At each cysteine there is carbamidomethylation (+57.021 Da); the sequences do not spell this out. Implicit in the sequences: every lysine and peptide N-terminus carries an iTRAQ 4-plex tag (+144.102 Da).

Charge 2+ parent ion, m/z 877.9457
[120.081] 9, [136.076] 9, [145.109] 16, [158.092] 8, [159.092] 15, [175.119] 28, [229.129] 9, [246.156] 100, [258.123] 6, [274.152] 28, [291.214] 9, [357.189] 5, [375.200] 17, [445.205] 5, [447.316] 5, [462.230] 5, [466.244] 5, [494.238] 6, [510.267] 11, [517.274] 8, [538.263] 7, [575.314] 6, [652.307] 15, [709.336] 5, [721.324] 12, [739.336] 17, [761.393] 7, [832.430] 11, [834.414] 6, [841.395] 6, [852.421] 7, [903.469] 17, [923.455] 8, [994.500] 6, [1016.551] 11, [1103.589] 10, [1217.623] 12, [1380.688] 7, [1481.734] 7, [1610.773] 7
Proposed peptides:
- ETYNSLAAWLTDAR: 99%
Molecular formula: C75[13C]3H119N20[15N]O25 | Monoisotopic mass: 1753.8757 Da | Precursor mass error: +0.7 ppm | Matched intensity: 88% | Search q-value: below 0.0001 | Source protein: Ras-related protein Rab-4B (Rab4b, Q91ZR1) | Species: Mus musculus | Observed mass: 1753.877 Da | Residues the ladder does not order: T11-D12
Fragment assignments: 136.08 [immonium Y]; 145.11 [tag ion]; 158.09 [y(1)-NH3]; 159.09 [immonium W]; 175.12 [y(1)]; 229.13 [y(2)-NH3]; 246.16 [y(2)]; 258.12 [internal-AW]; 274.15 [b(1)]; 357.19 [b(2)-H2O]; 375.20 [b(2)]; 445.21 [y(4)-NH3]; 462.23 [y(4)]; 510.27 [a(3)]; 538.26 [b(3)]; 575.31 [y(5)]; 652.31 [b(4)]; 721.32 [b(5)-H2O]; 739.34 [b(5)]; 761.39 [y(6)]; 832.43 [y(7)]; 834.41 [b(6)-H2O]; 852.42 [b(6)]; 903.47 [y(8)]; 923.46 [b(7)]; 994.50 [b(8)]; 1016.55 [y(9)]; 1103.59 [y(10)]; 1217.62 [y(11)]; 1380.69 [y(12)]; 1481.73 [y(13)]

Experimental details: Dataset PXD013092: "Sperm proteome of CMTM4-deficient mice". The material is from Mus musculus. Recorded for this sample: material: sperm; itraq mix: Cmtm4 knockout and wild type. The digesting enzyme was trypsin. Analysis was carried out on Q Exactive.